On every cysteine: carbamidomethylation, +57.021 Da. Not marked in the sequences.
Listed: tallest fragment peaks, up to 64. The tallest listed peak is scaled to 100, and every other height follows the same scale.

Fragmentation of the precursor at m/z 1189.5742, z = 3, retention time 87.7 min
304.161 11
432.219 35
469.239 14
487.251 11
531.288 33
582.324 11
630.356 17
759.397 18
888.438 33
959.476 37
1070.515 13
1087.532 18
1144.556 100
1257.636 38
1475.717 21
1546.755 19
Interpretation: ASGATVLSTLANLEGEETFEASMLGQAEEVVQER
Assignment confidence: 90%
Competing matches: none found
PTMs: none | Chemical formula: C150H244N40O58S | Explained intensity: 100% | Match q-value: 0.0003 | Taxon: Bos taurus | Precursor neutral mass: 3565.701 Da | Residues whose order the peaks leave open: A1-V6, L7-E20, S22-M23, E33-R34
Annotation:
y2	304.161
y3	432.219
b6-H2O	469.239
b6	487.251
y4	531.288
b7-H2O	582.324
y5	630.356
y6	759.397
y7	888.438
y8	959.476
y9-NH3	1070.515
y9	1087.532
y10	1144.556
y11	1257.636
y13	1475.717
y14	1546.755

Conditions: Source organism: Bos taurus. Recorded for this sample: strain: TBL20 (BL20 infected with Theileria annulata Hissar); material: extracellular vesicles from culture supernatant; treatment: Theileria annulata infection; time: 12 hours conditioning; medium: RPMI with 20% EV-depleted fetal calf serum; extract: ultracentrifugation EV pellet, tryptic digest. Protease used: trypsin. Instrument of acquisition: Q Exactive.